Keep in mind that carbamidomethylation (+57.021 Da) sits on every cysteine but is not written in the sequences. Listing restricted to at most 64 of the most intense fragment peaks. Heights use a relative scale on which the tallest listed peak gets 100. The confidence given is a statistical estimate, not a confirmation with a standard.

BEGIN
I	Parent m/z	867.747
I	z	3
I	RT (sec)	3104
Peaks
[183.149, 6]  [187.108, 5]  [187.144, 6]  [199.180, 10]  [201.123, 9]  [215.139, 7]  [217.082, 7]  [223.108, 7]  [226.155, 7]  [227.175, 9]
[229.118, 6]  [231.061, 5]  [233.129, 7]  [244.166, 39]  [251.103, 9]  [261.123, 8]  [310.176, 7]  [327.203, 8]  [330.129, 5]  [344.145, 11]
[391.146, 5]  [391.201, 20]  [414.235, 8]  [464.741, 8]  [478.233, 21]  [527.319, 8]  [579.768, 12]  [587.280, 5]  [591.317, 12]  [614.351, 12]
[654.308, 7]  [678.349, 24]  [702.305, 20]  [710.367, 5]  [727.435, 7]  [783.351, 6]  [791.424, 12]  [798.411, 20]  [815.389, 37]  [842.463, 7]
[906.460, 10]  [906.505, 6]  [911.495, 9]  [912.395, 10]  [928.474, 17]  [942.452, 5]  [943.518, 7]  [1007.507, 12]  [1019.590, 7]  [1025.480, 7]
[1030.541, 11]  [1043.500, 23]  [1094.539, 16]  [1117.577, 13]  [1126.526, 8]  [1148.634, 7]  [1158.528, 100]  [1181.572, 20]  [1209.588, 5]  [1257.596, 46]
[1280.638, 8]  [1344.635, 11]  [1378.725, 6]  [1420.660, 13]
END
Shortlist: {"DTVRDDLLDDVYSSTDLSLSM[+15.9949]PK": "secure, 99%"}
Modified residues: oxidation on M21 | Elemental formula: C109H177N27O44S | Theoretical neutral mass: 2600.2163 Da | Bond coverage: 17 of 22 | Protein: Glutamate decarboxylase (gadB, B6EJL8) | Residues: 7-29 | Measured neutral mass: 2600.219 Da
Explained peaks:
| m/z | ion |
|---|---|
| 244.17 | y2 |
| 391.20 | y3 |
| 478.23 | y4 |
| 591.32 | y5 |
| 678.35 | y6 |
| 906.46 | y8 |
| 1007.51 | y9 |
| 1094.54 | y10 |
| 1181.57 | y11 |
| 1344.64 | y12 |
| 217.08 | b2 |
| 587.28 | b5 |
| 702.31 | b6 |
| 815.39 | b7 |
| 928.47 | b8 |
| 464.74 | b8++ |
| 1043.50 | b9 |
| 1158.53 | b10 |
| 579.77 | b10++ |
| 1257.60 | b11 |
| 1420.66 | b12 |
| 226.16 | y2-H2O |
| 327.20 | y3-CH4SO |
| 414.24 | y4-CH4SO |
| 527.32 | y5-CH4SO |
| 614.35 | y6-CH4SO |
| 727.44 | y7-CH4SO |
| 842.46 | y8-CH4SO |
| 1030.54 | y10-CH4SO |
| 1117.58 | y11-CH4SO |
| 1280.64 | y12-CH4SO |
| 199.18 | internal LL-CO |
| 201.12 | internal TV |
| 223.11 | internal YS-CO |
| 227.18 | internal LL |
| 229.12 | internal DL |
| 231.06 | internal DD |
| 251.10 | internal YS |
| 330.13 | internal DDV |
| 344.15 | internal DDL |
| 391.15 | internal SSTD |

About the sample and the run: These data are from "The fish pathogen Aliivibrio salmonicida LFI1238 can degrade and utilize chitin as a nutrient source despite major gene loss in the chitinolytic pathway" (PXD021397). The material is from Aliivibrio salmonicida LFI1238. Experimental condition: strain: LFI1238; medium: minimal medium with 1% beta-chitin as sole carbon source; time: mid-exponential phase. The digesting enzyme was trypsin. Acquisition details: instrument Q Exactive, fragmentation HCD.